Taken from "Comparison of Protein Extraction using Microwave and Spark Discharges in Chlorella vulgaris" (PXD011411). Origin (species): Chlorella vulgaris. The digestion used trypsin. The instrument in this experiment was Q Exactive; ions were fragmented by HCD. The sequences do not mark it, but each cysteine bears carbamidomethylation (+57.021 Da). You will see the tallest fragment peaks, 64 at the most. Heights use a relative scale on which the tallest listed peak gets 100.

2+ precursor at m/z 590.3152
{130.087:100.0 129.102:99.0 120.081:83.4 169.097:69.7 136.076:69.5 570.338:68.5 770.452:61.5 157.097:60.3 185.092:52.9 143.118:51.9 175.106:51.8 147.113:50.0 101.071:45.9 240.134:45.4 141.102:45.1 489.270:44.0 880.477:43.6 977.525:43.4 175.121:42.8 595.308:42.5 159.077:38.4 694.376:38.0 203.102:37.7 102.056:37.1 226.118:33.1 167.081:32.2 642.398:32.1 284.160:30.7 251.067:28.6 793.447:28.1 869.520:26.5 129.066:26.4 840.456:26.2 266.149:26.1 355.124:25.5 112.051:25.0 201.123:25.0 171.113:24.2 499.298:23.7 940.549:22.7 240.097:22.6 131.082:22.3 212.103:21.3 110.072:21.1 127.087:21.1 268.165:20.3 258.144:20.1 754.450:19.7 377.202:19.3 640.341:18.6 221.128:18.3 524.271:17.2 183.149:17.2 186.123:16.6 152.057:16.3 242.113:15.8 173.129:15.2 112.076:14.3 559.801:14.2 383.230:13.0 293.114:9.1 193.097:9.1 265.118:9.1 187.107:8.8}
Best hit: TTPSVVAFTEK
Posterior probability: 0.99
Calculated monoisotopic mass: 1178.6183 Da
Mass error: -2.1 ppm
Intensity explained: 41%
Cleavages seen: 8 of 10
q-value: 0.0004
Precursor neutral mass: 1178.616 Da
Order not fixed by the main ion series: T9-E10
Interpreted peaks: {"102.056": "imm. E", "120.081": "imm. F", "129.102": "y1-H2O+", "130.087": "y1-NH3+", "147.113": "y1+", "175.106": "a2+", "185.092": "b2-H2O+", "203.102": "b2+", "258.144": "y2-H2O+", "266.149": "int. PSV-H2O", "284.160": "int. PSV", "377.202": "y3+", "383.230": "int. PSVV", "489.270": "y9++", "524.271": "y4+", "595.308": "y5+", "694.376": "y6+", "793.447": "y7+", "880.477": "y8+", "977.525": "y9+"}